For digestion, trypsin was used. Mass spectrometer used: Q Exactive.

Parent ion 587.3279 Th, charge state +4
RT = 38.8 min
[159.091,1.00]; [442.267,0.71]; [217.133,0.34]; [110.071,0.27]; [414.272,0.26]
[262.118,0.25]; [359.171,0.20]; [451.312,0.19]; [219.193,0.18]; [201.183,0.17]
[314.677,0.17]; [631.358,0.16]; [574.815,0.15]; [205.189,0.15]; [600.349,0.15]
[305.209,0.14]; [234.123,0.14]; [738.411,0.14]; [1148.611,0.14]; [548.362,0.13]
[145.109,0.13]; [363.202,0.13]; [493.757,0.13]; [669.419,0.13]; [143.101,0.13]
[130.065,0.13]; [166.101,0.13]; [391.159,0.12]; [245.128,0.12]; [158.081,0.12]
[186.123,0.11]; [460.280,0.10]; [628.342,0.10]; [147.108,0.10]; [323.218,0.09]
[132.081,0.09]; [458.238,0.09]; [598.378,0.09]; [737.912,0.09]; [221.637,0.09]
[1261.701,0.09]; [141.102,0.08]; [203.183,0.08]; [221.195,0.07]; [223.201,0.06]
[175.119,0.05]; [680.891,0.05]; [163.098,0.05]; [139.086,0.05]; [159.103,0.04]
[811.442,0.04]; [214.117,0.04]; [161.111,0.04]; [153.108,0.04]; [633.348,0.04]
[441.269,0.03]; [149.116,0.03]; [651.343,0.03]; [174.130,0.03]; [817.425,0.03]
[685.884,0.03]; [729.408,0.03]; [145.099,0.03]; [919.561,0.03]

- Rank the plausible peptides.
  (+304.21)-HWPFNVINDNTRPK(+304.21), 0.99

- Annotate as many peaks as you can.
  y1 +K(+304.21) = 451.312; y2 +P = 548.362; y5 +NTR = 919.561; y5(2+) = 460.280; y7 +ND = 1148.611; y7(2+) = 574.815; y8 +I = 1261.701; y8(2+) = 631.358; y9(2+) +V = 680.891; y10(2+) +N = 737.912; y11(2+) +F = 811.442; b1 +(+304.21)-H = 442.267; b1(2+) = 221.637; b2 +W = 628.342; b2(2+) = 314.677; b3(2+) +P = 363.202; b5(2+) +FN = 493.757; a1 = 414.272; a2 = 600.349; internal NV-28 = 186.123; internal NV = 214.117; internal PF-28 = 217.133; internal FN-28 = 234.123; internal PF = 245.128; internal FN = 262.118; internal PFNV = 458.238; immonium H = 110.071; immonium W = 159.091; cleaved tag = 305.209; y10(2+)+i = 738.411

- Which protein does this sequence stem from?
  Heat shock cognate 71 kDa protein (F4YAX4), residues 89 to 102 (shared; other genes: 3).

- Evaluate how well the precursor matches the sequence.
  The deviation from the calculated m/z of 587.3286 is -1.2 ppm.